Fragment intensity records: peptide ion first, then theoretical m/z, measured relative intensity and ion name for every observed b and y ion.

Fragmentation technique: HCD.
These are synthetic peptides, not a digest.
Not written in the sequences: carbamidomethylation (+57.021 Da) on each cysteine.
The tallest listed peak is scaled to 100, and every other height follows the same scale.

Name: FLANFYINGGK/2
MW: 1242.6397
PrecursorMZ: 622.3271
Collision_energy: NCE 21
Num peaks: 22
147.113 1 y1
204.134 1 y2
261.156 64 y3
261.160 64 b2
332.197 17 b3
375.199 11 y4
399.711 1 y7++
446.240 9 b4
456.732 1 y8++
488.283 11 y5
492.251 7 y9++
548.793 6 y10++
593.308 8 b5
651.346 34 y6
756.372 2 b6
798.414 20 y7
869.456 2 b7
912.457 34 y8
983.495 100 y9
983.499 100 b8
1040.520 1 b9
1096.579 4 y10

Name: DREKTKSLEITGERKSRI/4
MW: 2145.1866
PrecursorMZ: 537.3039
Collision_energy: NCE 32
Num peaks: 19
132.102 3 y1
330.219 6 y5++
379.711 60 b6++
401.178 4 b3
423.227 15 b7++
473.775 13 y8++
479.769 61 b8++
503.330 3 y4
506.298 6 y13+++
529.273 18 b4
530.317 30 y9++
544.291 11 b9++
594.838 59 y10++
600.833 5 b10++
630.321 8 b5
651.380 36 y11++
694.896 100 y12++
758.416 6 b6
758.944 6 y13++

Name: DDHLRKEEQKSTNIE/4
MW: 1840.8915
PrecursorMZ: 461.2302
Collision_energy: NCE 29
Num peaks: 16
148.060 100 y1
231.061 1 b2
261.145 8 y2
319.156 1 b5++
368.120 5 b3
427.218 1 b10+++
447.725 3 b7++
489.911 8 b12+++
512.246 5 b8++
527.925 33 b13+++
565.620 16 b14+++
576.276 7 b9++
640.323 7 b10++
683.839 4 b11++
734.363 11 b12++
791.384 35 b13++

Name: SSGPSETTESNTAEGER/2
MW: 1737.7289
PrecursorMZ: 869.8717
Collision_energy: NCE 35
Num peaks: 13
175.119 20 y1
361.183 34 y3
490.226 18 y4
561.263 30 y5
662.310 22 y6
754.329 15 y14++
776.353 26 y7
863.385 75 y8
992.428 47 y9
1093.476 96 y10
1194.523 100 y11
1323.566 39 y12
1410.598 35 y13